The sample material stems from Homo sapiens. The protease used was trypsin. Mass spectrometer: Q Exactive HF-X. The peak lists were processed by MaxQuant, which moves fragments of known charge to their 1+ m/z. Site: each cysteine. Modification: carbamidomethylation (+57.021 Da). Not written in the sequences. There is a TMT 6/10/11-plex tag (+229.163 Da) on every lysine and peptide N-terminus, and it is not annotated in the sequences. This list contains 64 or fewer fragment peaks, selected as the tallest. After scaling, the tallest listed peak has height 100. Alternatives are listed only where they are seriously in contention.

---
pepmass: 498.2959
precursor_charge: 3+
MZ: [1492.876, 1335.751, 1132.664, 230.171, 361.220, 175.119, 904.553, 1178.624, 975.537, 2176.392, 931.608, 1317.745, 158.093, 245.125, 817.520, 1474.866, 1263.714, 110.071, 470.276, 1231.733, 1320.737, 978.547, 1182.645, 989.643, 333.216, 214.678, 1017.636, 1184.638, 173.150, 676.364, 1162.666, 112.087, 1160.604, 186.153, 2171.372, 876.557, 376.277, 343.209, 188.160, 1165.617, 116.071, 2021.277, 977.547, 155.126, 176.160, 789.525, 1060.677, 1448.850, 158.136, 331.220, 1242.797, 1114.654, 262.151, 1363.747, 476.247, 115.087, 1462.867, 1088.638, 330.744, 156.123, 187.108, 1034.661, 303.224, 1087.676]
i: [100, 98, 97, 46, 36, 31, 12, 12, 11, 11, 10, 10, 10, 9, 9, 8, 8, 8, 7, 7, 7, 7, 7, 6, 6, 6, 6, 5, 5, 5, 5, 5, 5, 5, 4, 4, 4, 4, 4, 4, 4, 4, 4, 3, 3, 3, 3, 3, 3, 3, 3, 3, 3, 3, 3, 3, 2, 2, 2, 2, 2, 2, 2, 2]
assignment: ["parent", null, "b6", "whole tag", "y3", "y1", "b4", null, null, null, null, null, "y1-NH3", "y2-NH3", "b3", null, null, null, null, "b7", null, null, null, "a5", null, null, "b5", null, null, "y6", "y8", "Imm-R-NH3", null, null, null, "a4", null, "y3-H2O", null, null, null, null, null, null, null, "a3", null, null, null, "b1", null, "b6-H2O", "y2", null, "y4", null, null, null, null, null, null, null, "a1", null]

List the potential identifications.
TKESLDVSR [very high, 99%]